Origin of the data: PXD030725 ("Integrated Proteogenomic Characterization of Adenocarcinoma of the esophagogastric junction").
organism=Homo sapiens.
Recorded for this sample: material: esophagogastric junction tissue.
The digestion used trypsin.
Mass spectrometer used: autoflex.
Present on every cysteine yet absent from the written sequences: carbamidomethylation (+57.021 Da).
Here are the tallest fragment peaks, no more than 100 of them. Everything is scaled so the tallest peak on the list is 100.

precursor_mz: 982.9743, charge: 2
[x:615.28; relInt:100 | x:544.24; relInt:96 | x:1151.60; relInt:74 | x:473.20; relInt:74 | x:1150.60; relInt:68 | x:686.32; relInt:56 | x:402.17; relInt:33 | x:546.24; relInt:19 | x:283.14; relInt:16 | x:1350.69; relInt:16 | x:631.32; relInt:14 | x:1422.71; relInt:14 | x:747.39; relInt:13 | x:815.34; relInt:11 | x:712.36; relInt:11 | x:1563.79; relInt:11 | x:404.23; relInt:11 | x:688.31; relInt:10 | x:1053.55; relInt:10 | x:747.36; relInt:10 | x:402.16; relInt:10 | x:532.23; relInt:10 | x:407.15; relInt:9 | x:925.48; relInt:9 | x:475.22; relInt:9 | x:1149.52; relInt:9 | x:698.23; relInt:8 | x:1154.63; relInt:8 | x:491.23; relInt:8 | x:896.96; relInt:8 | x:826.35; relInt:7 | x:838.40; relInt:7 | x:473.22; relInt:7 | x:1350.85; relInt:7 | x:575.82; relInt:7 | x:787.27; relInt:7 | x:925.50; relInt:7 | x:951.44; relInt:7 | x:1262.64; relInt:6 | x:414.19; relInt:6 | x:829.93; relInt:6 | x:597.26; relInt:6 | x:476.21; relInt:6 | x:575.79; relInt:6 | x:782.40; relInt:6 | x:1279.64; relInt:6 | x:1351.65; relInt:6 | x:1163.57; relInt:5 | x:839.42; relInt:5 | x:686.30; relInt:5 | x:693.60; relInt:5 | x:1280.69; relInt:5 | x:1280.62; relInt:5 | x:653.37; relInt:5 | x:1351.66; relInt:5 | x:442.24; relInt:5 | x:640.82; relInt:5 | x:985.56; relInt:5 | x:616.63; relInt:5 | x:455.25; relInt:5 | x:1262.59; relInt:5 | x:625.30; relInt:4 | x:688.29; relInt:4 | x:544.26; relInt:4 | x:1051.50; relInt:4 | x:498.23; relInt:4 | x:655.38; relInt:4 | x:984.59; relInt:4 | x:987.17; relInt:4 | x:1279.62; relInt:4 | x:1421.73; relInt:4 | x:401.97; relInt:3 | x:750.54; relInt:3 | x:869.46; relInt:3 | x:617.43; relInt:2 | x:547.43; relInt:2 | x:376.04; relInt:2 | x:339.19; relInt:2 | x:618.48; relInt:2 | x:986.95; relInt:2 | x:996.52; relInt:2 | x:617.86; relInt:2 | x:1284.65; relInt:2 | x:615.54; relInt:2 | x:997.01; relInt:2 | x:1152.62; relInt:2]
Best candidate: [Acetyl]-MDLAAAAEPGAGSQHLEVR, probability 0.99
Matched intensity: 62%; Bond coverage: 10 of 18; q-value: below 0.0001; From protein: DNA replication licensing factor MCM6 (MCM6, Q14566); Residues: 1-19; Neutral mass: 1963.934 Da
Ions assigned: 615.28: b6, 544.24: b5, 1151.60: y11+i, 473.20: b4, 1150.60: y11, 686.32: b7, 402.17: b3, 283.14: int. PGAG, 1350.69: y13, 631.32: y12-H2O^2, 1563.79: y16, 1053.55: y10, 925.48: y8, 951.44: b10-H2O, 829.93: y17-H2O^2, 782.40: y16^2, 1279.64: y12, 653.37: y5, 1262.59: y12-NH3, 498.23: int. PGAGSQ, 1421.73: y14, 996.52: y9